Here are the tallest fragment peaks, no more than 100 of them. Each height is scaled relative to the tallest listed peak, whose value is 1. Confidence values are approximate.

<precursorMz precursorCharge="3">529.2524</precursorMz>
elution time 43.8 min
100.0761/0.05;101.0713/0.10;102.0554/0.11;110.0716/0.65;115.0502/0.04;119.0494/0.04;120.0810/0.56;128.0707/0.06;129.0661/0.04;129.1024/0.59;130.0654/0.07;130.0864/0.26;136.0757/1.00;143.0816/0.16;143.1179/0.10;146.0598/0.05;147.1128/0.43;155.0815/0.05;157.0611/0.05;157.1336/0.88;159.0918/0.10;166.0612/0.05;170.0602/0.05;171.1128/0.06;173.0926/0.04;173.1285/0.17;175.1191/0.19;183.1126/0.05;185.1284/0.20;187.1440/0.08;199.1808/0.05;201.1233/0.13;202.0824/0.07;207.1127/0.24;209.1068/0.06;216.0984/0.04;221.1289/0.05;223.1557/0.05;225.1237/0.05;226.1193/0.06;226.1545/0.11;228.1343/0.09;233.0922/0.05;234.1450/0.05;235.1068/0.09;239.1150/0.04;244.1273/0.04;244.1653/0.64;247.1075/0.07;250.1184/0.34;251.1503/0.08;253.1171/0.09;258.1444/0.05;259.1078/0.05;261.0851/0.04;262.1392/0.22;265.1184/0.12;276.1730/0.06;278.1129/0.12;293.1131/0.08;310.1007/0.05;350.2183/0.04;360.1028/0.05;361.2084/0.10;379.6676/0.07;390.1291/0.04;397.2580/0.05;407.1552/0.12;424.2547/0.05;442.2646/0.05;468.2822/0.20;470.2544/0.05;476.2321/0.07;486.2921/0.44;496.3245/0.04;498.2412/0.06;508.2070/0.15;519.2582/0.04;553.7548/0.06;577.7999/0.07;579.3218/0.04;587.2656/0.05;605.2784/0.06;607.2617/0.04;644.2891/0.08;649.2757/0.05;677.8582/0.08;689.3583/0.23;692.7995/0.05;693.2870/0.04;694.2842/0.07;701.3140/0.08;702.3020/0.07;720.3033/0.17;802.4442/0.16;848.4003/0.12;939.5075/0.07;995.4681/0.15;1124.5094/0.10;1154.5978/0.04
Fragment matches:
- Imm-E, 102.0554
- Imm-F, 120.0810
- y1-H2O, 129.1024
- y1-NH3, 130.0864
- Imm-Y, 136.0757
- y1, 147.1128
- a2, 157.1336
- b2, 185.1284
- y2-H2O, 244.1273
- y2, 262.1392
- DED internal, 360.1028
- y3, 361.2084
- NYE internal, 407.1552
- y4, 476.2321
- y8^2+, 498.2412
- y9-H2O^2+, 553.7548
- y5-H2O, 587.2656
- y5, 605.2784
- y10^2+, 644.2891
- y11-NH3^2+, 692.7995
- y11^2+, 701.3140
- y6, 720.3033
- y7, 848.4003
- y8, 995.4681
- y9, 1124.5094
Match: ALNYEFKDEDVDK
Match confidence: almost certain, 99%
Molecular formula: C70H104N16O26 | Bond coverage: 11 of 12 | Precursor neutral mass: 1584.735 Da

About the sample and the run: Material from Drosophila melanogaster was analysed. Digestion: trypsin. The instrument was Q Exactive, and the fragmentation method was HCD.